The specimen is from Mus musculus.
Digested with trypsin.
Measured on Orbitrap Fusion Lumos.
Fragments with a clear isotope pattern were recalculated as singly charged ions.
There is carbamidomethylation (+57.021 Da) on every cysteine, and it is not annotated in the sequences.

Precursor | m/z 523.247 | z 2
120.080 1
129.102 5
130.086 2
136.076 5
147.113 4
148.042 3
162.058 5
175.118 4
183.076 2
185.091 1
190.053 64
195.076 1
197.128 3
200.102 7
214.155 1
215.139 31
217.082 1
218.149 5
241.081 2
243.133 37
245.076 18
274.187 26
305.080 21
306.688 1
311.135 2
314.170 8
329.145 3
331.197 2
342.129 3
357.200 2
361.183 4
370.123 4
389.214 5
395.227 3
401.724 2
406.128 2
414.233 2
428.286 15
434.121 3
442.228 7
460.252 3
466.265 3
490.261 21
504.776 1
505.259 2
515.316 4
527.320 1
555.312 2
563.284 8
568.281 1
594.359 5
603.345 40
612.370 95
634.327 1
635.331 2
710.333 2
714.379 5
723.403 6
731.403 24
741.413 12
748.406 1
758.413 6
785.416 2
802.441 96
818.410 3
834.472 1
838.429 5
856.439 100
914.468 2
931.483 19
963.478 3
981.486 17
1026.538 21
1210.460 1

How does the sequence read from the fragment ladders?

With a charge of 2+, the precursor at m/z 523.247 amounts to 1044.479 Da as a neutral molecule.

y ions, from the C-terminus, starting at water plus a proton (19.018):
y1 147.113: +128.095 = K
y2 218.149: +71.036 = A
y4 428.286: +210.137 = a gap (could be L/I + P, in either order)
y5 515.316: +87.030 = S
y6 612.370: +97.054 = P
y7 741.413: +129.043 = E
y8 856.439: +115.026 = D
Going from the last y ion to the whole peptide (MH+): 189.05 = M(+15.99) with the terminal +42.01

b ladder from the N-terminus, baseline proton = 1.007:
b1 190.053: +189.046 = M(+15.99) with the terminal +42.01
b2 305.080: +115.027 = D
b3 434.121: +129.041 = E

From these steps alone: (ac)-M(ox)DEPS{210.137}AK.

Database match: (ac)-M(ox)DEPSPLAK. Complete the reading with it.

PL accounts for the 210.137 gap (calc. 210.137).
Its calculated mass is 1044.480 Da, and the precursor gives 1044.479.

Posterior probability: 0.99
Fragment matches: 147.113 y1, 218.149 y2, 428.286 y4, 515.316 y5, 612.370 y6, 306.688 y6^2+, 741.413 y7, 856.439 y8, 190.053 b1, 305.080 b2, 434.121 b3, 129.102 y1-H2O, 130.086 y1-NH3, 594.359 y6-H2O, 723.403 y7-H2O, 838.429 y8-H2O, 241.081 b2-CH4SO, 370.123 b3-CH4SO, 162.058 a1, 406.128 a3, 185.091 int(PS), 217.082 int(DE-CO), 245.076 int(DE), 342.129 int(DEP), 395.227 int(PSPL), 466.265 int(PSPLA)